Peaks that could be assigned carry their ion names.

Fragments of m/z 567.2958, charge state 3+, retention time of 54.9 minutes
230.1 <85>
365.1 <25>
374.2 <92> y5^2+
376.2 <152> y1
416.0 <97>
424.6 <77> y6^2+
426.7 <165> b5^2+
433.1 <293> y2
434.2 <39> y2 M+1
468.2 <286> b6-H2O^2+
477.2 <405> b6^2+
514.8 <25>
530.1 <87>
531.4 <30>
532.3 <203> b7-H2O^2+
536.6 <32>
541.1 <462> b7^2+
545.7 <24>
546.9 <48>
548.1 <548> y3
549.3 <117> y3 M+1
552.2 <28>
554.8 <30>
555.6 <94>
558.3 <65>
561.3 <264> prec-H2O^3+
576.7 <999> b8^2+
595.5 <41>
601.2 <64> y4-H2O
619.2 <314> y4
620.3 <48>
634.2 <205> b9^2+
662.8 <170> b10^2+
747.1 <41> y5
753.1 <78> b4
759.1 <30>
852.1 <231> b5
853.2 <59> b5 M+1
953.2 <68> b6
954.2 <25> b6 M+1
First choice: (+229.16)-C(+57.02)AYEVTQAN(+0.98)GK(+229.16)
ID confidence: 98%
Modifications: a TMT 6/10/11-plex tag on the N-terminus, carbamidomethylation on C1, deamidation on N9 and a TMT 6/10/11-plex tag on K11
Calculated mass: 1698.8653 Da
Mass error: +0.2 ppm
Matched intensity: 87%
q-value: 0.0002
Protein match: Syntaxin-binding protein 1 (Stxbp1, O08599)
Species: Mus musculus
Measured neutral mass: 1698.866 Da

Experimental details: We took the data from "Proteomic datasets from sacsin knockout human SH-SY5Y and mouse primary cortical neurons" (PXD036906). Sample species: Mus musculus. The protein sample was treated with trypsin for digestion. Fragmentation = CID. Fragment m/z values are accurate only to about 0.5.